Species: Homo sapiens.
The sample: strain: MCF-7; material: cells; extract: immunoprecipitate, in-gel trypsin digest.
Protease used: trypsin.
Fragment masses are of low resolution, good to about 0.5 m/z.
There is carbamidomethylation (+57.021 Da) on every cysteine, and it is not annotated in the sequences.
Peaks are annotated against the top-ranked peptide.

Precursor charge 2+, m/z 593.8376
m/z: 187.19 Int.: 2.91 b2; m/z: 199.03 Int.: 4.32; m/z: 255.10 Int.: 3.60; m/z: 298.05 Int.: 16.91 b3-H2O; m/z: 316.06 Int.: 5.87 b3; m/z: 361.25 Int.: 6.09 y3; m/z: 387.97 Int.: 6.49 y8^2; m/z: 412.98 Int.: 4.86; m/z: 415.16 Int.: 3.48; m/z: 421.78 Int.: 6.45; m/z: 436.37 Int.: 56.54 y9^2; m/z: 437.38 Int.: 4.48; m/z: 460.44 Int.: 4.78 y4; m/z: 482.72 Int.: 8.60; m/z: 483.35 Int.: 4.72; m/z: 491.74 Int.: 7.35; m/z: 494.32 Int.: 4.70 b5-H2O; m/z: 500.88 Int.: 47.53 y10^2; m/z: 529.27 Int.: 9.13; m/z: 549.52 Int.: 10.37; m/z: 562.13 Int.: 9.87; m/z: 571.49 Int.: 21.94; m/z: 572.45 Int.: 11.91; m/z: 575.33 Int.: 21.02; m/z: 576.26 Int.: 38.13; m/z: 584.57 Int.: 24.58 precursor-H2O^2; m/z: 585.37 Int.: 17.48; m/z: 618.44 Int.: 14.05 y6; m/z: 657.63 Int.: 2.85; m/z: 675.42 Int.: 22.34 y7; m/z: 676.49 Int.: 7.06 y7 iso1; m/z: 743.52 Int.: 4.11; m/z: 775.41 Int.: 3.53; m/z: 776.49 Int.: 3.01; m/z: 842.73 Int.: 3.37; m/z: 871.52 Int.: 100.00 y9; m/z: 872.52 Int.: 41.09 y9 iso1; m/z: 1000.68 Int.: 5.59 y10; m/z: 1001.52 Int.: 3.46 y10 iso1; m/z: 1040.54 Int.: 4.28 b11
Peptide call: VSEPVGGTVTIK 99%
Matched intensity: 65%
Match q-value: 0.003